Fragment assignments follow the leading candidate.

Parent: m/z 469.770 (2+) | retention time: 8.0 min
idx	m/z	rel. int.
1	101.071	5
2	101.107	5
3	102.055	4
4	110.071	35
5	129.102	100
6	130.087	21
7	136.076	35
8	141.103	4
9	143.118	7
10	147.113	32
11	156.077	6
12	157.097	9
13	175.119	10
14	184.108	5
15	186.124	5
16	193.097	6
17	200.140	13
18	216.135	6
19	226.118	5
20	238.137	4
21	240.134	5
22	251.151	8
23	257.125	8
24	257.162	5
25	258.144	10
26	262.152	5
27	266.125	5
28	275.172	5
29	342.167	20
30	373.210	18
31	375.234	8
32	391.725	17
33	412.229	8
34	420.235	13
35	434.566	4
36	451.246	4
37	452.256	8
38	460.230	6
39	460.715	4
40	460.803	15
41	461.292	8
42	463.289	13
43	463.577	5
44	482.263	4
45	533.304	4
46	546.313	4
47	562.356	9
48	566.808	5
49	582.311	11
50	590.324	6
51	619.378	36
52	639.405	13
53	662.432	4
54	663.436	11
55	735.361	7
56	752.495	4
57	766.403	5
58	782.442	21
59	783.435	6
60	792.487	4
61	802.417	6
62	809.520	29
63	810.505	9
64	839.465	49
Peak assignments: 129.102 a(2), 839.465 y(8), 619.378 y(6), 136.076 immonium Y, 147.113 y(1), 782.442 y(7), 130.087 y(1)-NH3, 391.725 y(7) 2+, 420.235 y(8) 2+, 463.289 y(4), 258.144 GVT internal, 157.097 b(2), 562.356 y(5), 216.135 SK internal, 240.134 GVT-H2O internal, 101.107 immonium K
Leading candidate: VGYGVTSKK 99%
PTMs: none
Elemental formula: C42H71N11O13
Bond coverage: 6 of 8
Precursor neutral mass: 937.525 Da
Stretches of unproven order: T6-K8

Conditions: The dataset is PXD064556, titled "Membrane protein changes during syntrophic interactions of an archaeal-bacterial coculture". Organisms in this study: Nitratidesulfovibrio vulgaris str. Hildenborough and Methanococcus maripaludis S2. Sample conditions: treatment: monoculture; material: whole cells; medium: CCMA medium, anaerobic, 37 °C; time: stationary phase. Peptides were generated by digestion with trypsin. Spectra were recorded on Orbitrap Exploris 480 using HCD fragmentation.